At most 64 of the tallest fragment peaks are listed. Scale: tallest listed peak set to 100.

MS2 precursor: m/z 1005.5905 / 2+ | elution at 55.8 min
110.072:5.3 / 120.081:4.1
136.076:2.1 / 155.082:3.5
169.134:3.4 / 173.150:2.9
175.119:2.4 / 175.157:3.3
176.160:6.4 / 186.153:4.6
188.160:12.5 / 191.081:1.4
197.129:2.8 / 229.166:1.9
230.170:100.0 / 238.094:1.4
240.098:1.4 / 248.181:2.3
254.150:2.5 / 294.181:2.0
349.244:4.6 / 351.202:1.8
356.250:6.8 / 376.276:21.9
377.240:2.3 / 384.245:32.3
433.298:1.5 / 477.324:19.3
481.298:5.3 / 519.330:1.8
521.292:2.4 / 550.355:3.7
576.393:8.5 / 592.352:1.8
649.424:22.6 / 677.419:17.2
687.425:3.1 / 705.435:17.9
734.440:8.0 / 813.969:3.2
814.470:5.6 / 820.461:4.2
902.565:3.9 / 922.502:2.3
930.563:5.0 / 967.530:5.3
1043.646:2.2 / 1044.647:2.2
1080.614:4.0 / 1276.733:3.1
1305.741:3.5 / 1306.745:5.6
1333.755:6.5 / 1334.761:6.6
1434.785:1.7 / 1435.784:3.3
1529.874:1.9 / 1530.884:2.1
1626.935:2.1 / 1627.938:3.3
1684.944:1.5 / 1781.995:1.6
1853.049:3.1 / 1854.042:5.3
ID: (tmt)-PGPPVGPVIFDEVTK(tmt)
Certainty: 99%
PTMs: a TMT 6/10/11-plex tag on the N-terminus and a TMT 6/10/11-plex tag on K15 | Elemental formula: C89[13C]8H154N18[15N]2O25 | Theoretical neutral mass: 2009.1603 Da | Error: +3.1 ppm | Explained intensity: 80% | From protein: Titin (Ttn, A2ASS6) | Residues: 18701-18715 | Species: Mus musculus | Order taken from the database: P1-G2, P4-V5, P7-V8
Matched peaks: 120.081 = F immonium; 155.082 = int. GP; 169.134 = int. PV-28; 197.129 = int. PV; 230.170 = whole tag; 254.150 = int. PVG; 294.181 = int. PPV; 351.202 = int. GPPV; 356.250 = a2; 376.276 = y1; 384.245 = b2; 477.324 = y2; 481.298 = b3; 576.393 = y3; 649.424 = a5; 677.419 = b5; 687.425 = y4-18; 705.435 = y4; 734.440 = b6; 813.969 = y13^2; 814.470 = y13^2 iso1; 820.461 = y5; 902.565 = a8; 930.563 = b8; 967.530 = y6; 1043.646 = b9; 1044.647 = b9 iso1; 1080.614 = y7; 1276.733 = y9; 1305.741 = b11; 1333.755 = y10; 1334.761 = y10 iso1; 1434.785 = b12; 1529.874 = y12; 1530.884 = y12 iso1; 1626.935 = y13; 1627.938 = y13 iso1

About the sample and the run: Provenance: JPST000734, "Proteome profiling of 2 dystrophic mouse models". Species of origin: Mus musculus. Sample details: strain: C57BL/6 background; material: tibialis anterior muscle; health: mixed: healthy and Duchenne muscular dystrophy models; time: 16 weeks of age; multiplexed genotypes: wild type, mdx, mdx52 (3 mice each); fraction: IEF fraction 46. Enzymatic digestion was performed using trypsin. Recorded with HCD fragmentation (instrument: Q Exactive).